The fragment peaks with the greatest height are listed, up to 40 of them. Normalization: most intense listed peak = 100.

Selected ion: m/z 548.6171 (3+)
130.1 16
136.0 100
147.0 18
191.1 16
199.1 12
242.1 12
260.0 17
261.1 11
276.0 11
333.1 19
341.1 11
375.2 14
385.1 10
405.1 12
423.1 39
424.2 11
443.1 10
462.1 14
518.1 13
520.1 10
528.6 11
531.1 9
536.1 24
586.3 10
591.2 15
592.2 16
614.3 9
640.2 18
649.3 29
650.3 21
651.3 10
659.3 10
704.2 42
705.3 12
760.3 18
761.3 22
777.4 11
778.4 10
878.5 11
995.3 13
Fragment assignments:
147.0: y1
423.1: y3
536.1: y4
649.3: y5
777.4: y6
592.2: y9²⁺
333.1: b3
462.1: b4
591.2: b5
704.2: b6
995.3: b8
405.1: y3-H2O
276.0: b2 or y2
518.1: y4-H2O or y8-H2O²⁺
136.0: imm. Y
424.2: y3 M+1
705.3: b6 M+1
Candidate: M(+15.99)KGEELYQLLFEK (near certain)
Mods: oxidation on M1 | Formula: C75H118N16O23S | Calculated monoisotopic mass: 1642.8276 Da | Bond coverage: 9 of 12 | Protein: DUF3067 domain-containing protein (Tery_1800, Q114L5) | Residues: 1-13 | Organism: Trichodesmium erythraeum | Neutral mass: 1642.829 Da | Order not fixed by the main ion series: M1-G3, F11-E12

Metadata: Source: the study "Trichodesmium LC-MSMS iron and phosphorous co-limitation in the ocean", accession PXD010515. Organism(s): Trichodesmium erythraeum IMS101. Sample details: strain: IMS101. The digest was prepared with trypsin. Run on Orbitrap Fusion. Fragment tolerance: 0.5 m/z.